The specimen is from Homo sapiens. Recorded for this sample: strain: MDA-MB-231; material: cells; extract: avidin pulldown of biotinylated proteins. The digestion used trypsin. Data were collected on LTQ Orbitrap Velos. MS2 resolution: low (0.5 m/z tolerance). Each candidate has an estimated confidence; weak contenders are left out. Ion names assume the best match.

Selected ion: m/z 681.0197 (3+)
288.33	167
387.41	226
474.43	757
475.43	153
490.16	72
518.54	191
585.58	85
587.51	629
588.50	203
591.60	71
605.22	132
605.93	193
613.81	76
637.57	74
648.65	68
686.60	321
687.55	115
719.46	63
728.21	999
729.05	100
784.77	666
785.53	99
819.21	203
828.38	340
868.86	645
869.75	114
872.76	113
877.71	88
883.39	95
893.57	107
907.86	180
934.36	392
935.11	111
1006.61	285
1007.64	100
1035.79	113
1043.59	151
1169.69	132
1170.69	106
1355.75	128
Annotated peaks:
288.33  y2
387.41  y3
474.43  y4
475.43  y4 13C
518.54  y8++
585.58  b9++
587.51  y5
588.50  y5 13C
686.60  y6
687.55  y6 13C
728.21  b11++
784.77  b12++
819.21  b13-H2O++
828.38  b13++
868.86  b14-H2O++
872.76  y7
877.71  b14++
893.57  b7
934.36  b15++
1006.61  b8
1007.64  b8 13C
1035.79  y8
1169.69  b9
1170.69  b9 13C
1355.75  b10
Likeliest peptide: FQLTDC(+57.02)QIYE(+57.02)VLSVIR 90%
Modified residues: carbamidomethylation on C6 and carbamidomethylation on E10
Formula: C91H145N23O28S
Theoretical neutral mass: 2040.0350 Da
Mass error: +1.1 ppm
Intensity explained: 82%
Protein: Dihydropyrimidinase-related protein 2 (DPYSL2, Q16555)
Taxon: Homo sapiens
Order not shown by the fragments: F1-Q7